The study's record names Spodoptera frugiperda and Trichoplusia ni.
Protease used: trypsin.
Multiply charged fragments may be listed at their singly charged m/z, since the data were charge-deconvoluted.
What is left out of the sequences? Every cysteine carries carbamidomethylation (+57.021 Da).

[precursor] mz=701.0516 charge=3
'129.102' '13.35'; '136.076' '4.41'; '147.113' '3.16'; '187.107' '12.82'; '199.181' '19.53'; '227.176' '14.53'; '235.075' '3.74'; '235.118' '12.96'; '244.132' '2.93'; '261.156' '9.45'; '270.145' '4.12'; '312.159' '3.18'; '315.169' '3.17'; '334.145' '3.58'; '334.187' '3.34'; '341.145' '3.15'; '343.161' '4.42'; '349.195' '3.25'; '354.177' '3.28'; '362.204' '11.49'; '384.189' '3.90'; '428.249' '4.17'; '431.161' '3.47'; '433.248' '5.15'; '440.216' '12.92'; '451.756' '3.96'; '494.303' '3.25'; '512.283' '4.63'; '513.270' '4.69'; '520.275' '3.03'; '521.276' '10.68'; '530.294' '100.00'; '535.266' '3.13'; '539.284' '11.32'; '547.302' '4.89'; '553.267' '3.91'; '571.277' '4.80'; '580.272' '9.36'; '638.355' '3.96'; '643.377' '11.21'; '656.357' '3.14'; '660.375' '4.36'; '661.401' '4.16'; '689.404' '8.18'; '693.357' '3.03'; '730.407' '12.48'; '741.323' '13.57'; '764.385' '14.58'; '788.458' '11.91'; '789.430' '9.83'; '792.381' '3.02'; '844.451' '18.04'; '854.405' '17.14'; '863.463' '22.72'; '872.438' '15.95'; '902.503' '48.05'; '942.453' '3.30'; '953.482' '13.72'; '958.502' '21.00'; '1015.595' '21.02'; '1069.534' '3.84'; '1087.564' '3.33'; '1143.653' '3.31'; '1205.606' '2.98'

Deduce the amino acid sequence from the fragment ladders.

Precursor record: m/z 701.0516 | charge 3+ | neutral mass 2100.133 Da.

Series: y; read from: C-terminus; start: water plus a proton (19.018):
y1 147.113: +128.095 = K
y2 261.156: +114.043 = N
y3 362.204: +101.048 = T
y5 530.294: +168.090 = a gap that could be A + P
y6 643.377: +113.083 = L/I
y7 730.407: +87.030 = S
y8 844.451: +114.044 = N
y9 958.502: +114.051 = N
Going from the last y ion to the whole peptide (MH+): 1142.64 = an unread stretch

From the N-terminus, the b series, with one proton (1.007) as its origin:
b2 227.176: +226.169 = a mass that would fit L/I + L/I
b 689.404: +462.228 = an unread stretch
b 788.458: +99.054 = V
b 902.503: +114.045 = N
b 1015.595: +113.092 = L/I
b 1143.653: +128.058 = Q

These singly charged ions give only part of the sequence: [226.169 Da][462.228 Da]VNLQNNSL[168.090 Da]TNK. L is written for L/I.

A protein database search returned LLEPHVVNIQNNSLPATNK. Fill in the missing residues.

226.169: LL, 226.168 by calculation
462.228: EPHV, 462.223 by calculation
168.090: PA, 168.090 by calculation
Whole peptide: calculated 2100.133 Da, measured 2100.133.

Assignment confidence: 0.99
Ion assignments:
129.102 y1-H2O
147.113 y1
199.181 a2
227.176 b2
235.118 PH internal
244.132 y2-NH3
261.156 y2
270.145 PAT internal
315.169 NSL internal
334.187 PHV internal
362.204 y3
384.189 PATN internal
451.756 b8²⁺
512.283 y5-H2O
513.270 y5-NH3
530.294 y5
535.266 y10-NH3²⁺
547.302 PHVVN internal
643.377 y6
661.401 a6
689.404 b6
730.407 y7
788.458 b7
844.451 y8
902.503 b8
958.502 y9
1015.595 b9
1069.534 y10-NH3
1143.653 b10